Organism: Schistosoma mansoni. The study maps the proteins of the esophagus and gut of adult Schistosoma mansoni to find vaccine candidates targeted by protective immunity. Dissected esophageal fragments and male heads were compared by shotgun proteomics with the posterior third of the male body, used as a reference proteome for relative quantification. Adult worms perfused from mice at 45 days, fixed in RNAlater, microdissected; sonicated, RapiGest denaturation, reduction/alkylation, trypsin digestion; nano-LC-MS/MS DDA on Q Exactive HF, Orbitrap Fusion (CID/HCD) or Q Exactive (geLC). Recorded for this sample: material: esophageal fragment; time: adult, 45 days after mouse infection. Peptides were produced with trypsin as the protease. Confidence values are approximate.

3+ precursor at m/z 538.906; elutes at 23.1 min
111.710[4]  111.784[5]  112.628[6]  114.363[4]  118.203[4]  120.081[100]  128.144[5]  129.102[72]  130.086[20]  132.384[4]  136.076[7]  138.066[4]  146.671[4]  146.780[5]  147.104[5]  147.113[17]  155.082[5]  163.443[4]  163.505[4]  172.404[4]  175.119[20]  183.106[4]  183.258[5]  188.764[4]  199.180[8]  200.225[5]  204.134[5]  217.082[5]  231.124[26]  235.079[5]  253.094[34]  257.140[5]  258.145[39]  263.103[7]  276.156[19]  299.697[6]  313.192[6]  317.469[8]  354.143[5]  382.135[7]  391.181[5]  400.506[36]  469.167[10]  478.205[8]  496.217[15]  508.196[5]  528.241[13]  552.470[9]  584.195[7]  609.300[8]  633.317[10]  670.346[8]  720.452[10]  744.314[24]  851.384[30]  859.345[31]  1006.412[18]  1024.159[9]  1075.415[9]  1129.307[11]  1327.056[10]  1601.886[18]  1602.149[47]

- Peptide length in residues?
  Length: 13 residues.

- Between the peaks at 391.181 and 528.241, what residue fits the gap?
  The gap equals 137.060 and corresponds to histidine (H), which has a residue mass of 137.059.

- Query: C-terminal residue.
  K = lysine.

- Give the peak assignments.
  F immonium: 120.081
y1-18: 129.102
y1-17: 130.086
y1: 147.113
y2-18: 258.145
y2: 276.156
internal-SEH: 354.143
internal-EHD: 382.135
y3: 391.181
internal-DSEH: 469.167
b4-18: 478.205
b4: 496.217
y4: 528.241
b5: 609.300
y6: 744.314
y7: 859.345
y8: 1006.412

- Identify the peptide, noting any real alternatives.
    KHDDIFDSEHDEK [99%]

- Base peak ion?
  The peak at m/z 120.081 is the ion F immonium, which here means the immonium ion of phenylalanine.

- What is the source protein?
  Protein transport protein sec16 (A0A5K4FBX4), residues 69 to 81; it is shared, with other genes numbering 1.

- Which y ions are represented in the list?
  y1, y2, y3, y4, y6, y7 and y8.